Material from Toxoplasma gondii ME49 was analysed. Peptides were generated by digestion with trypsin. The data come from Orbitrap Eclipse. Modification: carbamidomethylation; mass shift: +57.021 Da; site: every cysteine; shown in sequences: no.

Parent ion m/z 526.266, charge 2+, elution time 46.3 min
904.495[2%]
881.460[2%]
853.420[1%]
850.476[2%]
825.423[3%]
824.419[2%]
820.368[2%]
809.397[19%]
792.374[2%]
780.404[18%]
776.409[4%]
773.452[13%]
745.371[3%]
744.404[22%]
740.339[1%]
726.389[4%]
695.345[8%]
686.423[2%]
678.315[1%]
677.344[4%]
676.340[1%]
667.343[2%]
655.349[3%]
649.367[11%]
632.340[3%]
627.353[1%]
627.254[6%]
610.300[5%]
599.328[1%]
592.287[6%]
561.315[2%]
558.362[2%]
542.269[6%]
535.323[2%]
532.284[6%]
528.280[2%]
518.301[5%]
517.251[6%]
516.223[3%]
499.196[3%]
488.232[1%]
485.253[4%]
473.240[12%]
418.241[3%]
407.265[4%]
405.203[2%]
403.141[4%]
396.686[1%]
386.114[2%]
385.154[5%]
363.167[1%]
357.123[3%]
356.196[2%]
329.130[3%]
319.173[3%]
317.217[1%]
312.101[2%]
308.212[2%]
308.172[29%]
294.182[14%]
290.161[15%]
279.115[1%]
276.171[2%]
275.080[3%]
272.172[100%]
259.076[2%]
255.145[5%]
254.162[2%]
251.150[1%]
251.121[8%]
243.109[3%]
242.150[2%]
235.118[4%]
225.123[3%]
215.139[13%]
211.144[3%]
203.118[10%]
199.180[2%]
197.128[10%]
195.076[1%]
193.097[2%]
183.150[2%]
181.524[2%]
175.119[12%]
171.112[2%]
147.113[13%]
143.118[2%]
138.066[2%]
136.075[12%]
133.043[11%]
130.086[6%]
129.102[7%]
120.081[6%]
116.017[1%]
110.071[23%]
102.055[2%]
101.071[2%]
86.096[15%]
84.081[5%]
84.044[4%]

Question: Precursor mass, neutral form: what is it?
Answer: Multiplying (m/z − 1.00728) by 2 gives a neutral mass of 1050.517 Da.

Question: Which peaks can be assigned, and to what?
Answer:
84.044  imm. E-H2O
84.081  imm. K-NH3
86.096  imm. L/I
101.071  imm. Q
102.055  a(1)
120.081  imm. F
129.102  y(1)-H2O
130.086  y(1)-NH3
133.043  imm. C(cam)
147.113  y(1)
215.139  a(2)
225.123  b(2)-H2O
276.171  y(2)-H2O
294.182  y(2)
356.196  int NQI
385.154  b(3)-H2O
396.686  y(6)-NH3²⁺
403.141  int CNQ
405.203  y(6)²⁺
407.265  y(3)
499.196  b(4)-H2O
516.223  int LCNQ
518.301  y(4)-NH3
535.323  y(4)
627.254  b(5)-H2O
632.340  y(5)-NH3
649.367  y(5)
740.339  b(6)-H2O
792.374  y(6)-NH3
809.397  y(6)

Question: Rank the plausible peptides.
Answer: ELCNQIFK
ID confidence: secure
Next best: none close
Likely also present: GLHPLFDPR, 2+, precursor 526.29. Ions: b(2) 171.112, y(1) 175.119, y(2) 272.172, b(3) 308.172, y(6) 744.404, b(7) 780.404, y(7) 881.460